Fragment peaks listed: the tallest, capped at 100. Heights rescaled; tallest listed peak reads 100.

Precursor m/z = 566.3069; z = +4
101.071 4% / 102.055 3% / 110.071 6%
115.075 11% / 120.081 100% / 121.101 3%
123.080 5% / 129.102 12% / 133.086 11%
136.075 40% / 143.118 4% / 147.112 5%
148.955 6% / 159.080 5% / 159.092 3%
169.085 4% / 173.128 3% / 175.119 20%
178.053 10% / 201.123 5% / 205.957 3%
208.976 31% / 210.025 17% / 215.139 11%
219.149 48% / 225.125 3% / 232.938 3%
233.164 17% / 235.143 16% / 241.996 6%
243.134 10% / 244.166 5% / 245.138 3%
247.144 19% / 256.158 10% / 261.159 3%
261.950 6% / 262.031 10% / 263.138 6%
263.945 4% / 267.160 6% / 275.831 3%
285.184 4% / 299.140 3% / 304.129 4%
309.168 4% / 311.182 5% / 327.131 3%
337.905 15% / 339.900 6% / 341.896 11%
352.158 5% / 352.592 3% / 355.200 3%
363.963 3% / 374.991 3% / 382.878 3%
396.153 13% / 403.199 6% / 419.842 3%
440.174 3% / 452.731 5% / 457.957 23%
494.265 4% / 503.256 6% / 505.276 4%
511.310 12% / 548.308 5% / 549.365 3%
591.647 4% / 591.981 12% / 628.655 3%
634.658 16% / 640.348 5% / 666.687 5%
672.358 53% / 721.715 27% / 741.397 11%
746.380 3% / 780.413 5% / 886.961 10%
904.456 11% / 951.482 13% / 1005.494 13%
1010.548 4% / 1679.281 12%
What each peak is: 175.119 (y1 +R); 511.310 (y4 +HAK); 256.158 (y4^2+); 640.348 (y5 +E); 741.397 (y6 +T); 904.456 (y7 +Y); 452.731 (y7^2+); 1005.494 (y8 +T); 503.256 (y8^2+); 780.413 (y13^2+); 886.961 (y15^2+ +NV); 591.647 (y15^3+); 951.482 (y16^2+ +E); 634.658 (y16^3+); 672.358 (y17^3+ +L); 247.144 (b2 +VF); 219.149 (a2); 173.128 (VT-28 internal); 201.123 (VT internal); 215.139 (LE-28 internal); 233.164 (FL-28 internal); 243.134 (LE internal); 261.159 (FL internal); 102.055 (Imm-E); 110.071 (Imm-H); 120.081 (Imm-F); 136.075 (Imm-Y); 591.981 (y15^3+ iso1)
Suggested sequence: VFLENVIRDAVTYTEHAKR via the M+1 peak (good)
PTMs: none | Chemical formula: C101H161N29O30 | Calculated mass: 2260.1964 Da | Explained intensity: 54% | Taxon: Homo sapiens | Order not fixed by the main ion series: V1-F2, N5-V6, I7-V11, H16-K18

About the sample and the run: The biological source of the sample is Homo sapiens. Sample conditions: strain: primary erythroid progenitor (CFU-E) cells; material: whole cell lysate; clinical group: healthy donor; treatment: unstimulated, growth factor deprived; method: label-free LC-MS/MS, Q Exactive. The proteins underwent trypsin digestion. Fragmentation by HCD.